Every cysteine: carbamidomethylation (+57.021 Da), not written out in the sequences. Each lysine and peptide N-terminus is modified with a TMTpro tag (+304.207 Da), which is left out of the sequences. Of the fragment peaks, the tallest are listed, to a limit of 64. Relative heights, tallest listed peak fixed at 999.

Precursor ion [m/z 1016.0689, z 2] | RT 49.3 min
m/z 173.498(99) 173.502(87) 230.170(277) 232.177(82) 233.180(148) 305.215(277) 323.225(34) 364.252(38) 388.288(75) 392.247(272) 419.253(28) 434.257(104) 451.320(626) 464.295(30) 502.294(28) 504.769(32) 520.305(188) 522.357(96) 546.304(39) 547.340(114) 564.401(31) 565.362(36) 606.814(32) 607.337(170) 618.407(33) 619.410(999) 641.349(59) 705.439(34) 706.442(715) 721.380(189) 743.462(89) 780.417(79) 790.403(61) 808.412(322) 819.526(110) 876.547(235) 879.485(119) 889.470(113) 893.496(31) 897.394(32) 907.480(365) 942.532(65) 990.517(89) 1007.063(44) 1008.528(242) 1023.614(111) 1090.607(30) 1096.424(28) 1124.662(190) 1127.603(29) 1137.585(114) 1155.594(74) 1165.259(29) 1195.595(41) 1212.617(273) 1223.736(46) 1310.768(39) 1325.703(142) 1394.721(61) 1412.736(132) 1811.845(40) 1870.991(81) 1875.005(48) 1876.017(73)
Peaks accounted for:
m/z 451.320: y1
m/z 522.357: y2
m/z 619.410: y3
m/z 706.442: y4
m/z 819.526: y5
m/z 876.547: y6
m/z 1023.614: y7
m/z 1124.662: y8
m/z 1223.736: y9
m/z 1310.768: y10
m/z 392.247: b1
m/z 520.305: b2
m/z 607.337: b3
m/z 721.380: b4
m/z 808.412: b5
m/z 907.480: b6
m/z 1008.528: b7
m/z 1155.594: b8
m/z 1212.617: b9
m/z 1325.703: b10
m/z 1412.736: b11
m/z 502.294: b2-H2O
m/z 790.403: b5-H2O
m/z 889.470: b6-H2O
m/z 990.517: b7-H2O
m/z 1137.585: b8-H2O
m/z 1195.595: b9-NH3
m/z 1394.721: b11-H2O
m/z 364.252: a1
m/z 780.417: a5
m/z 879.485: a6
m/z 1127.603: a8
m/z 1007.063: parent-H2O^2
m/z 305.215: whole tag
Best candidate: SQSNSVTFGISPAK
P(correct): 0.99
Modified residues: only the fixed ones
Formula: C77[13C]14H149N19[15N]4O28
Theoretical neutral mass: 2030.1293 Da
Precursor error: -3.0 ppm
Intensity explained: 78%
Bond coverage: 13 of 13
Source protein: Complement C8 alpha chain (C8a, D3ZWD6)
Residues: 245-258
Order taken from the database: none

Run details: Taxon: Rattus norvegicus. The sample: material: whole brain. Digestion was done with trypsin. Fragmentation: HCD; instrument: Orbitrap Fusion.